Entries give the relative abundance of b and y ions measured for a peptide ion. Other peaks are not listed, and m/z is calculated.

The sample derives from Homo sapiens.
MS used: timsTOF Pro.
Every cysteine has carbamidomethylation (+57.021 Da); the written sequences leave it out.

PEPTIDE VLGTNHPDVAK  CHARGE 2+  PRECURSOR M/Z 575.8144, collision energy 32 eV
529.2980|56 [y(5)]
622.3307|51 [b(6)]
666.3569|88 [y(6)]
780.3999|100 [y(7)]
834.4105|35 [b(8)]
933.4789|48 [b(9)]
938.4690|62 [y(9)]
1051.5531|45 [y(10)]

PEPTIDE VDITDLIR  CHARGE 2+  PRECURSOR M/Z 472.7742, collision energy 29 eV
288.2030|100 [y(2)]
401.2871|58 [y(3)]
516.3140|73 [y(4)]
617.3617|54 [y(5)]
730.4457|63 [y(6)]
845.4727|23 [y(7)]

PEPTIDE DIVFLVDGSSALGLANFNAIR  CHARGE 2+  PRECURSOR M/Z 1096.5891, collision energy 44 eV
328.1867|73 [b(3)]
473.2831|81 [y(4)]
475.2551|64 [b(4)]
588.3392|57 [b(5)]
687.4076|15 [b(6)]
734.3944|59 [y(6)]
802.4345|100 [b(7)]
805.4315|63 [y(7)]
859.4560|76 [b(8)]
946.4880|80 [b(9)]
975.5370|97 [y(9)]
1033.5200|42 [b(10)]
1088.6211|77 [y(10)]
1159.6582|68 [y(11)]
1217.6412|90 [b(12)]
1333.7223|24 [y(13)]
1390.7438|8 [y(14)]
1505.7706|39 [y(15)]

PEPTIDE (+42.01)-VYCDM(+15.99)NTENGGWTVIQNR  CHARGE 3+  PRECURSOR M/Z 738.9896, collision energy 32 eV
289.1619|21 [y(2)]
417.2205|23 [y(3)]
530.3045|100 [y(4)]
629.3729|77 [y(5)]
637.3178|38 [y(11)++]
730.4206|80 [y(6)]
818.3808|43 [y(14)++]
916.4999|30 [y(7)]
942.3332|11 [b(7)]
973.5214|37 [y(8)]

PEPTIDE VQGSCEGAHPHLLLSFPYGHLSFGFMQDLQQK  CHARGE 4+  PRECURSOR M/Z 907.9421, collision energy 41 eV
285.1557|46 [b(3)]
403.2299|24 [y(3)]
516.3140|44 [y(4)]
580.7487|24 [b(11)++]
621.3028|48 [y(10)++]
631.3409|67 [y(5)]
693.8328|78 [b(13)++]
759.3995|50 [y(6)]
789.8903|46 [y(13)++]
867.4250|24 [b(16)++]
890.4400|7 [y(7)]
948.4591|100 [y(16)++]
1021.9933|37 [y(17)++]
1037.5084|57 [y(8)]
1094.5233|42 [b(20)++]
1094.5299|49 [y(9)]
1178.5934|82 [y(20)++]
1241.5983|27 [y(10)]
1268.1155|52 [b(23)++]
1328.6304|34 [y(11)]
1441.7144|31 [y(12)]

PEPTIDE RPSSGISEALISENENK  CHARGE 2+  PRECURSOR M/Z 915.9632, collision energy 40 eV
261.1557|91 [y(2)]
504.2412|48 [y(4)]
633.2839|65 [y(5)]
720.3159|24 [y(6)]
814.4053|37 [b(8)]
885.4424|59 [b(9)]
998.5266|100 [b(10)]
1017.5211|54 [y(9)]
1111.6106|39 [b(11)]
1570.7708|39 [b(15)]

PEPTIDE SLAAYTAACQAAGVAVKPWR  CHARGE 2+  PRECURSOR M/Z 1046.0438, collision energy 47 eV
343.1976|100 [b(4)]
458.2510|69 [y(3)]
586.3460|59 [y(4)]
678.3457|69 [b(7)]
685.4144|65 [y(5)]
756.4515|82 [y(6)]
855.5200|62 [y(7)]
909.4135|43 [b(9)]
983.5785|73 [y(9)]
1054.6156|36 [y(10)]
1182.6742|66 [y(11)]

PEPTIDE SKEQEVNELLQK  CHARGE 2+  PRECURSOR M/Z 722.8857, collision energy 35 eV
275.1714|64 [y(2)]
345.1768|88 [b(3)]
501.3395|100 [y(4)]
602.2780|84 [b(5)]
701.3464|27 [b(6)]
744.4250|65 [y(6)]
815.3893|42 [b(7)]
843.4935|82 [y(7)]
944.4319|67 [b(8)]
972.5360|87 [y(8)]
1057.5160|60 [b(9)]
1100.5946|70 [y(9)]
1170.6001|75 [b(10)]
1229.6372|51 [y(10)]
1298.6587|85 [b(11)]

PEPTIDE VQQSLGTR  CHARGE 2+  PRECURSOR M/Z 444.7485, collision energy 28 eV
333.1881|17 [y(3)]
446.2722|26 [y(4)]
533.3042|98 [y(5)]
661.3628|100 [y(6)]
789.4213|17 [y(7)]

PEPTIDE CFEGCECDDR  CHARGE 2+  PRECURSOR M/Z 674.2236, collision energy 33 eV
290.1459|48 [y(2)]
308.1064|42 [b(2)]
405.1729|32 [y(3)]
437.1489|45 [b(3)]
494.1704|27 [b(4)]
565.2035|87 [y(4)]
654.2010|49 [b(5)]
694.2461|65 [y(5)]
911.2982|58 [y(7)]
1040.3408|100 [y(8)]
1058.3013|35 [b(8)]